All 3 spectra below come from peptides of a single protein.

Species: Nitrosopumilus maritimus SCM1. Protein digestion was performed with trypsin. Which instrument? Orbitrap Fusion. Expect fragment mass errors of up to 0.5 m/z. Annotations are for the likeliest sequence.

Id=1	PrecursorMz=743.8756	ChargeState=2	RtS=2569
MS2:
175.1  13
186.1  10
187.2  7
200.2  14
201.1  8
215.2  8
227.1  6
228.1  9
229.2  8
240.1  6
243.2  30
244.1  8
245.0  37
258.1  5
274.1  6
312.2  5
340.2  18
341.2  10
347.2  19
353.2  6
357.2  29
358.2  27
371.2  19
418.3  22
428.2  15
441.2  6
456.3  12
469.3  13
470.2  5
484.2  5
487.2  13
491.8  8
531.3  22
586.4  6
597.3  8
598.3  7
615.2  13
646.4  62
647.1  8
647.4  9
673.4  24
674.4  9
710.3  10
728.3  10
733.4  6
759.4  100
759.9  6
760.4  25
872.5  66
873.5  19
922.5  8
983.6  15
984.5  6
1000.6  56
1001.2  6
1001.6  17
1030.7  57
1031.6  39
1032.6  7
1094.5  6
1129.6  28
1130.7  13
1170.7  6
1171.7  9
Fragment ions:
| m/z | ion |
|---|---|
| 175.1 | y1+ |
| 347.2 | y3+ |
| 418.3 | y4+ |
| 531.3 | y5+ |
| 646.4 | y6+ |
| 759.4 | y7+ |
| 872.5 | y8+ |
| 1000.6 | y9+ |
| 1129.6 | y10+ |
| 245.0 | b2+ |
| 358.2 | b3+ |
| 487.2 | b4+ |
| 615.2 | b5+ |
| 728.3 | b6+ |
| 983.6 | y9-NH3+ |
| 491.8 | y9-H2O++ |
| 227.1 | b2-H2O+ |
| 228.1 | b2-NH3+ |
| 340.2 | b3-H2O+ |
| 469.3 | b4-H2O+ |
| 597.3 | b5-H2O+ |
| 710.3 | b6-H2O+ |
| 873.5 | y8+ 13C |
| 984.5 | y9-NH3+ 13C |
| 1130.7 | y10+ 13C |
Proposed sequence: EDLEQIIDLAGDR [confident, 99%]

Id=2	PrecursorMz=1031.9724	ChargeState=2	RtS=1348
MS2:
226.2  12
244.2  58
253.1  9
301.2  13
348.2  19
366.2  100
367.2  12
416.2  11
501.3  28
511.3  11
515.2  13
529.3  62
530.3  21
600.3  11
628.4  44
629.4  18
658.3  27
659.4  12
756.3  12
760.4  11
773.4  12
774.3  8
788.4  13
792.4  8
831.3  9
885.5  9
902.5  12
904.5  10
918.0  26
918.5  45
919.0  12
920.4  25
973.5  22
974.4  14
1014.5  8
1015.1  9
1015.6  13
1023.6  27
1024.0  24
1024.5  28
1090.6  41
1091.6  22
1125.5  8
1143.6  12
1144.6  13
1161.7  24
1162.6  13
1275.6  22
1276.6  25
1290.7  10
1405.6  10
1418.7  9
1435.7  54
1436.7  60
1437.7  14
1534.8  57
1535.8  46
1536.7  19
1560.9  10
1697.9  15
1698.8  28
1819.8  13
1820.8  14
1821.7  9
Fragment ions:
| m/z | ion |
|---|---|
| 244.2 | y2+ |
| 658.3 | y6+ |
| 773.4 | y7+ |
| 920.4 | y8+ |
| 1090.6 | y10+ |
| 1161.7 | y11+ |
| 1275.6 | y12+ |
| 1435.7 | y13+ |
| 1534.8 | y14+ |
| 1697.9 | y15+ |
| 918.0 | y16++ |
| 366.2 | b3+ |
| 628.4 | b5+ |
| 788.4 | b6+ |
| 902.5 | b7+ |
| 973.5 | b8+ |
| 1143.6 | b10+ |
| 1290.7 | b11+ |
| 1405.6 | b12+ |
| 1819.8 | b16+ |
| 226.2 | y2-H2O+ |
| 756.3 | y7-NH3+ |
| 1015.6 | y9-H2O+ |
| 1144.6 | y11-NH3+ |
| 1418.7 | y13-NH3+ |
| 348.2 | b3-H2O+ |
| 1125.5 | b10-H2O+ |
| 501.3 | a4+ |
| 600.3 | a5+ |
| 760.4 | a6+ |
| 511.3 | y5-H2O+ or b4-H2O+ |
| 529.3 | y5+ or b4+ |
| 367.2 | b3+ 13C |
| 629.4 | b5+ 13C |
| 659.4 | y6+ 13C |
| 974.4 | b8+ 13C |
| 1091.6 | y10+ 13C |
| 1162.6 | y11+ 13C |
| 1436.7 | y13+ 13C |
| 1535.8 | y14+ 13C |
| 1820.8 | b16+ 13C |
Proposed sequence: LDHYVC[+57.0215]NAGLFDENGNPK [confident, 99%]

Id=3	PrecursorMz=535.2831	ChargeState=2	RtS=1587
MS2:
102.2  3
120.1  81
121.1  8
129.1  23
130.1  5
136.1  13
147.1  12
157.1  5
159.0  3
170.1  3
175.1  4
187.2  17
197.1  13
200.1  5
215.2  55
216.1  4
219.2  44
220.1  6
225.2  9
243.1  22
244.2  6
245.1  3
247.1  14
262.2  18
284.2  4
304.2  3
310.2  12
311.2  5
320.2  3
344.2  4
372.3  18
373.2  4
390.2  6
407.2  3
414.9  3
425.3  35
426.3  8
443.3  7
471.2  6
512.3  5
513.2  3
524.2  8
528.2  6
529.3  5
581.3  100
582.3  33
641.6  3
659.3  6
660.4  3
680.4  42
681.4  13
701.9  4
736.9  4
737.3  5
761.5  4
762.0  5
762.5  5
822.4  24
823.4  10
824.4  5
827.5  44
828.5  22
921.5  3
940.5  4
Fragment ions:
| m/z | ion |
|---|---|
| 147.1 | y1+ |
| 262.2 | y2+ |
| 425.3 | y3+ |
| 524.2 | y4+ |
| 581.3 | y5+ |
| 680.4 | y6+ |
| 827.5 | y7+ |
| 940.5 | y8+ |
| 243.1 | b2+ |
| 390.2 | b3+ |
| 129.1 | y1-H2O+ |
| 407.2 | y3-H2O+ |
| 225.2 | b2-H2O+ |
| 372.3 | b3-H2O+ |
| 102.2 | a1+ |
| 215.2 | a2+ |
| 120.1 | immonium F |
| 136.1 | immonium Y |
| 426.3 | y3+ 13C |
| 582.3 | y5+ 13C |
| 681.4 | y6+ 13C |
| 828.5 | y7+ 13C |
Proposed sequence: ELFVGVYDK [confident, 99%]

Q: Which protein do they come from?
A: Glycoside hydrolase family 42 N-terminal domain-containing protein (Nmar_1626, A9A644).

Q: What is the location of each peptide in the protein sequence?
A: ELFVGVYDK (179-187), EDLEQIIDLAGDR (246-258), LDHYVCNAGLFDENGNPK (343-360).

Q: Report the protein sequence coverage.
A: They cover 40 of 374 residues (11%).